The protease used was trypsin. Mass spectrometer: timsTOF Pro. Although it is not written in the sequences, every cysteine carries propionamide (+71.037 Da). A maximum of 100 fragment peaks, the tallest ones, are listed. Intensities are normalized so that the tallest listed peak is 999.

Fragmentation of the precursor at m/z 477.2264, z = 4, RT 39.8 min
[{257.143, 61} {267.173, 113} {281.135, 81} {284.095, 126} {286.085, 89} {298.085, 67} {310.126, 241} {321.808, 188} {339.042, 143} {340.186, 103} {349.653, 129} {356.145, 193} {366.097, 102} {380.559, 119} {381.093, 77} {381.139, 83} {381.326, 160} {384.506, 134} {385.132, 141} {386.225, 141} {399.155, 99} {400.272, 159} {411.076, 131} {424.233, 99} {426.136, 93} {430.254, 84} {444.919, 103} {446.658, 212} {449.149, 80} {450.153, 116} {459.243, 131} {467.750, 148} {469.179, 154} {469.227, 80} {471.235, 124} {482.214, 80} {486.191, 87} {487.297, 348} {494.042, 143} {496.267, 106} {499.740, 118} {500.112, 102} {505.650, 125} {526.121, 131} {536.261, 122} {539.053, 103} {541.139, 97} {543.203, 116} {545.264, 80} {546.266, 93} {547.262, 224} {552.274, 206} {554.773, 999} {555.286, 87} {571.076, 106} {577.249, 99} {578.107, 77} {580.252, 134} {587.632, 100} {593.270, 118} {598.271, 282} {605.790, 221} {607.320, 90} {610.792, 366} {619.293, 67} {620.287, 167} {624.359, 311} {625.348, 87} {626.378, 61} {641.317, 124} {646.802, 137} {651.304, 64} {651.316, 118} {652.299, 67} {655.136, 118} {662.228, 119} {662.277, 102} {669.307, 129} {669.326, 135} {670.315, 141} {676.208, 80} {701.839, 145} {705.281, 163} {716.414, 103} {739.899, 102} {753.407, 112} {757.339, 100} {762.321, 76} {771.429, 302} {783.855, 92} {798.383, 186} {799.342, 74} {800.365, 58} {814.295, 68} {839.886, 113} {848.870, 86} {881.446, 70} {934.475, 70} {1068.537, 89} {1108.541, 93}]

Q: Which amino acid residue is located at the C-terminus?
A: Lysine, symbol K.

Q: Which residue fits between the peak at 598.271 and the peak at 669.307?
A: gap=71.036; residue=alanine (A); residue mass=71.037

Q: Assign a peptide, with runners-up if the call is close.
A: LPEEEAECYFHSRPK (high, 99%)

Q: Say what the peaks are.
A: 554.77 y8 2+; 487.30 y4; 624.36 y5; 771.43 y6; 598.27 b5; 356.15 int. PEE; 400.27 y3; 467.75 y7 2+; 580.25 b5-H2O; 459.24 y7-NH3 2+; 669.31 b6; 641.32 a6; 753.41 y6-H2O; 340.19 b3; 546.27 y8-NH3 2+; 1108.54 y8; 783.86 y12 2+; 607.32 y5-NH3; 469.23 b4; 934.48 y7; 619.29 y9 2+; 651.30 b6-H2O

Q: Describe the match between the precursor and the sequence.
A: Theoretical m/z 477.2255; mass error +2.0 ppm.

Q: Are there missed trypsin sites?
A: The peptide contains none.